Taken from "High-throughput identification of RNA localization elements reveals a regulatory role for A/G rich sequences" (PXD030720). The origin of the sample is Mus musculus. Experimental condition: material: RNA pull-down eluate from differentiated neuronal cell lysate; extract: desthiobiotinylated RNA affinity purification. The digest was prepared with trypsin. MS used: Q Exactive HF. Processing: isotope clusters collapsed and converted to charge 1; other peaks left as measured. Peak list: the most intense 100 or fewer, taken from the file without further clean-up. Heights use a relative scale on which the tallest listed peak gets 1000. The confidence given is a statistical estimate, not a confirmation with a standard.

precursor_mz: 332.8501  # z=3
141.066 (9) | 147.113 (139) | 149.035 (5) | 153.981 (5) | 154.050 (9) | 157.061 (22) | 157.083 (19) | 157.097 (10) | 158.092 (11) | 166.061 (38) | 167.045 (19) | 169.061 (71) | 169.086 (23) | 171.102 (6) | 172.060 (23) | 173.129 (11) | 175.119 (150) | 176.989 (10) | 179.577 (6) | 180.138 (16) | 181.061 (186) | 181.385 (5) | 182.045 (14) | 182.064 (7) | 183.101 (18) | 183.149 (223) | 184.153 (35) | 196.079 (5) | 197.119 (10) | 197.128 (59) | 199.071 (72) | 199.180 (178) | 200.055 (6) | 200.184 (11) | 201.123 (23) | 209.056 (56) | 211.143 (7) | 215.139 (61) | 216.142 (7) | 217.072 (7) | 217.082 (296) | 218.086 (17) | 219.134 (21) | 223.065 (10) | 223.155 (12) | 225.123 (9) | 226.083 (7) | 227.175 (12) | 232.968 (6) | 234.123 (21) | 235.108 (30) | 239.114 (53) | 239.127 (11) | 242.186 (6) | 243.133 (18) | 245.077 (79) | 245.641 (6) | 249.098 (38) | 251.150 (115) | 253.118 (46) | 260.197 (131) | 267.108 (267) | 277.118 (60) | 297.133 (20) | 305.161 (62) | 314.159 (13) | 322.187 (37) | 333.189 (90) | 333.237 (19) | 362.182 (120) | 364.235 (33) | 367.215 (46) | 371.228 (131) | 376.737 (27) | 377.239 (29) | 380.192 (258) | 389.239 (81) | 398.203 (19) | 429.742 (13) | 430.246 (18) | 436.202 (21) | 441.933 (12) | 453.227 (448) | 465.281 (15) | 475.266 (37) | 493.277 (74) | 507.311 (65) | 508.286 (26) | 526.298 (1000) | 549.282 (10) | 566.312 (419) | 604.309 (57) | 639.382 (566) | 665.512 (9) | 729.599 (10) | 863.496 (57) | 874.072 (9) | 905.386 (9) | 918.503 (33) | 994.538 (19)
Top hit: DELIHELK (prob. 0.99)
Mods: none
Matched intensity: 56%
Bonds covered: 6 of 7
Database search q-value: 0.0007
Protein: Eukaryotic translation initiation factor 5B (Eif5b, Q05D44)
Protein's organism: Mus musculus
Precursor neutral mass: 995.528 Da
Stretches of unproven order: D1-E2
Fragment assignments: 147.113 y1; 199.180 int(LI-CO); 200.184 int(LI-CO) iso1; 215.139 int(EL-CO); 216.142 int(EL-CO) iso1; 217.082 a2; 218.086 a2 iso1; 223.155 int(IH-CO); 225.123 int(EL-H2O); 227.175 int(LI); 239.114 int(HE-CO); 242.186 y2-H2O; 243.133 int(EL); 245.077 b2; 249.098 int(HE-H2O); 251.150 int(IH); 260.197 y2; 267.108 int(HE); 362.182 int(IHE-H2O); 364.235 int(LIH); 371.228 y3-H2O; 376.737 y6²⁺; 380.192 int(IHE); 389.239 y3; 493.277 int(ELIH); 508.286 y4-H2O; 526.298 y4; 639.382 y5; 863.496 y7-H2O